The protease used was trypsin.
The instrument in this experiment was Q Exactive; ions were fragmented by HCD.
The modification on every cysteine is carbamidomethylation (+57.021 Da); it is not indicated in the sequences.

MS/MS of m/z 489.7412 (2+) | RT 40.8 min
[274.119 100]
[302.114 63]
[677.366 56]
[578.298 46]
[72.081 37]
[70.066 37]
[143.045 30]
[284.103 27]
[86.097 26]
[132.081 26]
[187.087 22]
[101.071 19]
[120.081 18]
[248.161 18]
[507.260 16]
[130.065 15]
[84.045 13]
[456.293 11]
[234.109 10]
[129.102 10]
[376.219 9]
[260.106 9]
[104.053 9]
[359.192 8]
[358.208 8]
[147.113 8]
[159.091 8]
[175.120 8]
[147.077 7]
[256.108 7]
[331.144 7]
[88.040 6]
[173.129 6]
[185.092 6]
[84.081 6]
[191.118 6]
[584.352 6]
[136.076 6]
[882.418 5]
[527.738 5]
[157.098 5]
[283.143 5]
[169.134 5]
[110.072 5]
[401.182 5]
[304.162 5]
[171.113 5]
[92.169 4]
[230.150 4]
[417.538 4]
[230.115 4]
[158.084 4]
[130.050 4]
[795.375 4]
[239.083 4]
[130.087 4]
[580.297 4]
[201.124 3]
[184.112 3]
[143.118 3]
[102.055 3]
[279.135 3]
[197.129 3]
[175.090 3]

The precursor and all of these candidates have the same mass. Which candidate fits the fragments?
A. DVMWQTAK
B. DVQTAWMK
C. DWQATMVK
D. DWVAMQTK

DWVAMQTK, choice D. Ion types: b and y; matched: 1 for A, 1 for B, 3 for C and 8 for D.

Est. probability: 0.99
Peak annotations:
147.113 → y1
248.161 → y2
376.219 → y3
507.260 → y4
578.298 → y5
677.366 → y6
302.114 → b2
401.182 → b3
129.102 → y1-H2O
130.087 → y1-NH3
230.150 → y2-H2O
358.208 → y3-H2O
359.192 → y3-NH3
284.103 → b2-H2O
88.040 → a1
274.119 → a2
143.118 → internal-VA-CO
171.113 → internal-VA
230.115 → internal-QT
260.106 → internal-MQ
331.144 → internal-AMQ
72.081 → immonium V
84.045 → immonium Q-NH3
84.081 → immonium K-NH3
101.071 → immonium Q
104.053 → immonium M
159.091 → immonium W